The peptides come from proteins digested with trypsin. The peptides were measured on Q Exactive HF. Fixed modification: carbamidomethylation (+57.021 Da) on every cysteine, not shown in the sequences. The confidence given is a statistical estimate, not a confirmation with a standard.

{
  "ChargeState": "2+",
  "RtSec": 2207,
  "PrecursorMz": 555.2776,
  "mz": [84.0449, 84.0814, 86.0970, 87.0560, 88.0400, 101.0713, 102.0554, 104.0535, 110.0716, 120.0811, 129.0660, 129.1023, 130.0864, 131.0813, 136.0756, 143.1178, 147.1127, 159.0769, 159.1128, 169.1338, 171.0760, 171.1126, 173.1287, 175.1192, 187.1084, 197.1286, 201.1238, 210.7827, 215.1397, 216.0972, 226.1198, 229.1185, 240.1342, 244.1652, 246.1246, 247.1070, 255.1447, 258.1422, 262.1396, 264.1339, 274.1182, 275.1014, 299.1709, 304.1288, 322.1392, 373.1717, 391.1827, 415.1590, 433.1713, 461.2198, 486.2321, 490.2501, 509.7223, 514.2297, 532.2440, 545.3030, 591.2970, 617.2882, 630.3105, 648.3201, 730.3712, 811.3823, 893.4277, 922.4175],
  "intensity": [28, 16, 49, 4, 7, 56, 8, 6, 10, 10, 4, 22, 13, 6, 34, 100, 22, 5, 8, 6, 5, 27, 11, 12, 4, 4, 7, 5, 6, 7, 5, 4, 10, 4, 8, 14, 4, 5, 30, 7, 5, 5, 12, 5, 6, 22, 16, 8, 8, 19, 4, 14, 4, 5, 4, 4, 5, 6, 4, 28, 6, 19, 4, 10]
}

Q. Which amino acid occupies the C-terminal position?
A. K = lysine.

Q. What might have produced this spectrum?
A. GIQYGTVEDK
Confidence in the match: 99%
Competing matches: none

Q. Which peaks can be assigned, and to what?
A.
y1 147.11
y2 262.14
y3 391.18
y4 490.25
y5 591.30
y6 648.32
y7 811.38
b2 171.11
b3 299.17
y1-H2O 129.10
y1-NH3 130.09
y3-H2O 373.17
y6-H2O 630.31
y8-NH3 922.42
y8-H2O++ 461.22
a2 143.12
int. GT-CO 131.08
int. GT 159.08
int. TV-CO 173.13
int. TV 201.12
int. VE 229.12
int. GTV-H2O 240.13
int. GTV 258.14
int. YGT-H2O 304.13
int. YGT 322.14
immonium E-H2O 84.04
immonium K-NH3 84.08
immonium L/I 86.10
immonium D 88.04
immonium Q 101.07
immonium E 102.06
immonium Y 136.08

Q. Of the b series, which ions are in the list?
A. b2 and b3.